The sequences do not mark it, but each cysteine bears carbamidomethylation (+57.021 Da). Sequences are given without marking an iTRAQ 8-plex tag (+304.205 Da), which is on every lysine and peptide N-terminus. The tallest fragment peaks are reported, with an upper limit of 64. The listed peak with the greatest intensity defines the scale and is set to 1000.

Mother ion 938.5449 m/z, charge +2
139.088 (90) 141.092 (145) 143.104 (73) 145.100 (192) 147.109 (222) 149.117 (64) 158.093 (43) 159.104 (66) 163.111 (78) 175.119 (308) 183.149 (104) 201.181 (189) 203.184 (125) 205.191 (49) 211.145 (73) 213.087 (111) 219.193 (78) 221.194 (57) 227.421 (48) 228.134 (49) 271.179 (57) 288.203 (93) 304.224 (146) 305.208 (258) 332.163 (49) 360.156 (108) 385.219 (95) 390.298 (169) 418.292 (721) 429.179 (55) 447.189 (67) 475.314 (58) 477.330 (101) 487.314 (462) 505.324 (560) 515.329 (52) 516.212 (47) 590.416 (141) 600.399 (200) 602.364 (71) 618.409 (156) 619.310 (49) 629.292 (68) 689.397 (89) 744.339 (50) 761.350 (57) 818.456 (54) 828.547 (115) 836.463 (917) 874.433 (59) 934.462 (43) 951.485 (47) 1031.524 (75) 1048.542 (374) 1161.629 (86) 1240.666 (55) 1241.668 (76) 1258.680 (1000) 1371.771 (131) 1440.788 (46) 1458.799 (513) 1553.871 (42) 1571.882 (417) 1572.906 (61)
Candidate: ISLPLPN[+0.9840]FSSLNLR
Match confidence: very high
Chemical formula: C79[13C]7H142N21[15N]O24 | Monoisotopic mass: 1875.0773 Da | Mass error: -1.1 ppm | Share of listed intensity explained: 76% | Bonds covered: 12 of 13 | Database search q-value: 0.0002 | Organism: Capra hircus | Precursor neutral mass: 1875.075 Da | Order not fixed by the main ion series: L11-N12
Peak annotations:
1258.680  y11
836.463  y7
418.292  b1
505.324  b2
1458.799  y13
487.314  b2-H2O
1571.882  b12-NH3
1048.542  y9
175.119  y1
600.399  b3-H2O
390.298  a1
618.409  b3
590.416  a3
1371.771  y12
828.547  b5
213.087  PN[+0.9840] internal
360.156  PN[+0.9840]F internal
183.149  LP-CO internal
477.330  a2
385.219  y3-NH3
288.203  y2
689.397  y6
1161.629  y10
1241.668  y11-NH3
1031.524  y9-NH3
211.145  LP internal
602.364  y5
447.189  PN[+0.9840]FS internal
271.179  y2-NH3
1240.666  y11-H2O
818.456  y7-H2O
515.329  y4
228.134  LN internal
951.485  y8
1440.788  y13-H2O
934.462  y8-NH3
158.093  y1-NH3

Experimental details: The specimen is from Capra hircus. Experimental condition: strain: Anhui white goat; material: ovary; itraq mix: prepubertal and pubertal ovaries. The proteins underwent trypsin digestion. The instrument was Q Exactive HF.